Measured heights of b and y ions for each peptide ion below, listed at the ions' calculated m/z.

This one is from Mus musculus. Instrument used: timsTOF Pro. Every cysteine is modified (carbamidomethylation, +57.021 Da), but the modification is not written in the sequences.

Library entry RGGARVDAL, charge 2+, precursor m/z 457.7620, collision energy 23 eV
BEGIN PEAKS
318.17 68% y3
342.19 19% b4
498.29 49% b5
597.36 34% b6
644.37 83% y6
701.39 90% y7
712.38 34% b7
758.42 100% y8
783.42 50% b8
END PEAKS

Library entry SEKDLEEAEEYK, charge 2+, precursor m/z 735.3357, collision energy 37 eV
BEGIN PEAKS
310.18 20% y2
345.18 26% b3
439.22 72% y3
460.20 86% b4
568.26 59% y4
573.29 83% b5
639.30 75% y5
702.33 72% b6
768.34 63% y6
831.37 56% b7
897.38 57% y7
902.41 22% b8
1010.47 100% y8
1031.45 59% b9
END PEAKS

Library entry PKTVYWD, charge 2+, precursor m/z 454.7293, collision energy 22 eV
BEGIN PEAKS
320.12 100% y2
327.20 50% b3
426.27 36% b4
483.19 37% y3
589.33 57% b5
775.41 46% b6
811.40 73% y6
END PEAKS

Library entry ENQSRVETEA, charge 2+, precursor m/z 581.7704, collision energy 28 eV
BEGIN PEAKS
320.15 100% y3
372.15 76% b3
548.26 45% y5
615.28 99% b5
704.36 49% y6
714.35 48% b6
791.39 63% y7
843.40 80% b7
919.45 68% y8
944.44 61% b8
END PEAKS

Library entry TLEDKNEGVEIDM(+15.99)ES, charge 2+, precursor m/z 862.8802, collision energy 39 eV
BEGIN PEAKS
382.13 53% y3
497.15 100% y4
587.30 22% b5
610.24 31% y5
701.35 64% b6
739.28 57% y6
830.39 55% b7
887.41 37% b8
895.37 39% y8
986.48 33% b9
END PEAKS

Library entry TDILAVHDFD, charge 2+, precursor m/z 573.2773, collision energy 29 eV
BEGIN PEAKS
330.17 78% b3
396.14 40% y3
443.25 67% b4
514.29 53% b5
533.20 59% y4
613.36 23% b6
632.27 38% y5
703.30 47% y6
750.41 42% b7
816.39 100% y7
865.44 27% b8
929.47 55% y8
1012.51 25% b9
1044.50 23% y9
END PEAKS

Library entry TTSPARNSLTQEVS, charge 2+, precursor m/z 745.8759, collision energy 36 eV
BEGIN PEAKS
334.16 62% y3
458.22 100% b5
462.22 89% y4
563.27 34% y5
614.33 36% b6
676.35 82% y6
728.37 43% b7
763.38 77% y7
815.40 35% b8
877.43 45% y8
928.48 53% b9
1029.53 80% b10
END PEAKS

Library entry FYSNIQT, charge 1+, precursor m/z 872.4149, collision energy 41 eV
BEGIN PEAKS
311.14 14% b2
398.17 28% b3
475.25 27% y4
512.21 31% b4
562.28 10% y5
625.30 100% b5
753.36 16% b6
END PEAKS

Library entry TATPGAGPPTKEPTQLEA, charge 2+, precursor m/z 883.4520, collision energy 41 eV
BEGIN PEAKS
332.18 89% y3
428.21 30% b5
460.24 23% y4
499.25 77% b6
556.27 72% b7
561.29 38% y5
653.33 71% b8
658.34 83% y6
787.38 100% y7
851.43 76% b10
915.48 36% y8
END PEAKS

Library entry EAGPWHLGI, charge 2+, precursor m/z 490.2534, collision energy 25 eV
BEGIN PEAKS
439.27 6% y4
625.35 100% y5
722.40 22% y6
779.42 32% y7
791.38 26% b7
850.46 22% y8
END PEAKS